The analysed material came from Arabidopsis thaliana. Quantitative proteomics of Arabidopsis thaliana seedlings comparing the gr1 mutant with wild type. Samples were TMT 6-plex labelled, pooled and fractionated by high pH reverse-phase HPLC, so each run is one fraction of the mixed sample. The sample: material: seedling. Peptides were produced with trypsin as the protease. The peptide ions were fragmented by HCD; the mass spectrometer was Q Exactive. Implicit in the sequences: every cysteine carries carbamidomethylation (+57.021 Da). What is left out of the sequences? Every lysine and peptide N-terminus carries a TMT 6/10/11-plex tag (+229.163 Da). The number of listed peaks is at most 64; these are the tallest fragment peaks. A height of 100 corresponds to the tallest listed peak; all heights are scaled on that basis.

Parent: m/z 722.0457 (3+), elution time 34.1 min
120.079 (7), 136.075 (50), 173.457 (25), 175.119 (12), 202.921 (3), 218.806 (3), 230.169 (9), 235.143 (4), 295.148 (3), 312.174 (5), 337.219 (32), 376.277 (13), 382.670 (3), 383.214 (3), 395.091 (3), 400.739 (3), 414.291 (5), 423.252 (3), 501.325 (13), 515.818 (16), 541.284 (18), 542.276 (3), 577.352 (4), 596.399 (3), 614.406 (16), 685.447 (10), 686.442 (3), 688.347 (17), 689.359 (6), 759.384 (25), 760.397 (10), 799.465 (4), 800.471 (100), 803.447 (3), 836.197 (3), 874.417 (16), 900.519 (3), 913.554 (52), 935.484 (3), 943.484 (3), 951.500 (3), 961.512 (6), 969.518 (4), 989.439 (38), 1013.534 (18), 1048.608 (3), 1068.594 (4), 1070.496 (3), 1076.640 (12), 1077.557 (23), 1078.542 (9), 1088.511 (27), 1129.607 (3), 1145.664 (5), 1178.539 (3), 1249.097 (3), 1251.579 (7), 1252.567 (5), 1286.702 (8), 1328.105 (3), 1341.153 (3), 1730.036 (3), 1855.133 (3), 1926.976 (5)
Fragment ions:
- imm F, 120.079
- imm Y, 136.075
- y1, 175.119
- intact tag, 230.169
- y2-NH3, 295.148
- y2, 312.174
- y3, 383.214
- b2, 414.291
- b3, 501.325
- y5, 541.284
- b4-H2O, 596.399
- b4, 614.406
- b5, 685.447
- y6, 688.347
- y7, 759.384
- b6, 800.471
- y8, 874.417
- b7, 913.554
- y9, 989.439
- y10-H2O, 1070.496
- y10, 1088.511
- y11, 1251.579
Ranking:
1) LASLADLYVN(deam)DAFGTAHR (prob. 0.99)
Elemental formula: C94[13C]4H151N24[15N]O30
Calculated mass: 2163.1163 Da
Error: -0.5 ppm
Intensity explained: 61%
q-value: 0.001
Observed mass: 2163.115 Da